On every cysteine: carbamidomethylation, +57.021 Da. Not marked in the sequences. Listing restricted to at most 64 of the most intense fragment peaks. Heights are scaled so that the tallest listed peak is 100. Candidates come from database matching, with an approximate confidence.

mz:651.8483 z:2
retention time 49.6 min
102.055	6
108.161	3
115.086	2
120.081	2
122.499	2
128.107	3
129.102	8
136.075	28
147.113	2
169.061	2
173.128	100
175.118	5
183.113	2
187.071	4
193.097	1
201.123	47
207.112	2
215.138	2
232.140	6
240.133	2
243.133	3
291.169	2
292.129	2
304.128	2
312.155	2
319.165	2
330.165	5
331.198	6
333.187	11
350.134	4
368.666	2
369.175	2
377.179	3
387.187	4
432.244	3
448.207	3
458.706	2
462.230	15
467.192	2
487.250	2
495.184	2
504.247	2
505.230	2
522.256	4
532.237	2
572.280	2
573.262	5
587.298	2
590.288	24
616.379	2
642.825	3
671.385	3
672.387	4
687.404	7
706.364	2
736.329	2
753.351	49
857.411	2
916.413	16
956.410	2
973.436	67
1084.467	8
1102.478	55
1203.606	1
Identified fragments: y1 147.113, y3 331.198, y4 432.244, y7 687.404, y12 1203.606, b2 201.123, y1-H2O 129.102, b2-H2O 183.113, a2 173.128
Candidates, best first:
  VTSNN[Deamidated]VAALTPSK	low
  VTSN[Deamidated]NVAALTPSK	low
Same sequence; the site is what is uncertain.
Species: Bacteroides intestinalis

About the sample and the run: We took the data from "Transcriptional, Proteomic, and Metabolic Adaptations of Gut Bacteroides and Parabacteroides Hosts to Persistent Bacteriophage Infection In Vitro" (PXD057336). Proteolysis was carried out with trypsin. Fragmentation by HCD; spectra measured on Orbitrap Exploris 480.